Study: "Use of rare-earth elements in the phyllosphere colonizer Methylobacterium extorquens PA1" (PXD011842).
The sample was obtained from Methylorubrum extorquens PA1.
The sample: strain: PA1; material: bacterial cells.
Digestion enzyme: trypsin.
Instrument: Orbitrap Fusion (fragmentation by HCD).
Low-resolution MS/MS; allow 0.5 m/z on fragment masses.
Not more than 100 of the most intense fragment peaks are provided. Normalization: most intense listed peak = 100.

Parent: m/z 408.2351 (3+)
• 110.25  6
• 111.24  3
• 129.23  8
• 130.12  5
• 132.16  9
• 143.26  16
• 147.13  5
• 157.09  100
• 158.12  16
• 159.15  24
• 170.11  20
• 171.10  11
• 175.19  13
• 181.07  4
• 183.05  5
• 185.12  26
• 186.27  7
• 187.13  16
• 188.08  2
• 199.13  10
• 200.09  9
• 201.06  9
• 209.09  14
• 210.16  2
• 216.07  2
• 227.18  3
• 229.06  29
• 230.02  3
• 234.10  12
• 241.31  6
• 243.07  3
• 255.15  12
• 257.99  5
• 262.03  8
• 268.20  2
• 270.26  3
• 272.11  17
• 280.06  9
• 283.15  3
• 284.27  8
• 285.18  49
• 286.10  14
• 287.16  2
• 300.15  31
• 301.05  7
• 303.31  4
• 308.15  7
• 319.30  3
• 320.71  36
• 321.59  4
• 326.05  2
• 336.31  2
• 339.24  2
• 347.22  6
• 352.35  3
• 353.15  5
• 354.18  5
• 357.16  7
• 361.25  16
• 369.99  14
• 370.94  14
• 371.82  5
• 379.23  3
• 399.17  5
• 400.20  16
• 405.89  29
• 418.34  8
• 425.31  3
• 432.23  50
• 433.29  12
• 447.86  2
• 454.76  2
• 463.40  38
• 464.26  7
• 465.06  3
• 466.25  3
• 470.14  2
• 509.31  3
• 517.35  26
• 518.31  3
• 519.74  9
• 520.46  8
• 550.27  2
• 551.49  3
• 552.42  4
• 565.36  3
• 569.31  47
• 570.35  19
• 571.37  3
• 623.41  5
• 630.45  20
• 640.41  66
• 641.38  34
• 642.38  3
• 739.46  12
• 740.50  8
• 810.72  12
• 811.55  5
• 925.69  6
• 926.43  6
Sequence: ALIDAVAHAVSR
Assignment confidence: 99%
Modifications: none
Precursor error: +0.4 ppm
Intensity explained: 47%
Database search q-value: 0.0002
Source protein: Alanine--tRNA ligase (alaS, A9W5Y4)
Position in protein: 252-263
Species: Methylorubrum extorquens
Measured neutral mass: 1221.683 Da
Annotated peaks:
157.09  a2 or y1-H2O
175.19  y1
185.12  b2
270.26  a3
285.18  y5++
320.71  y6++
361.25  y3
405.89  y8++
432.23  y4
433.29  y4 iso1
463.40  y9++
519.74  y10++
565.36  b6-H2O
569.31  y5
570.35  y5 iso1
640.41  y6
641.38  y6 iso1
739.46  y7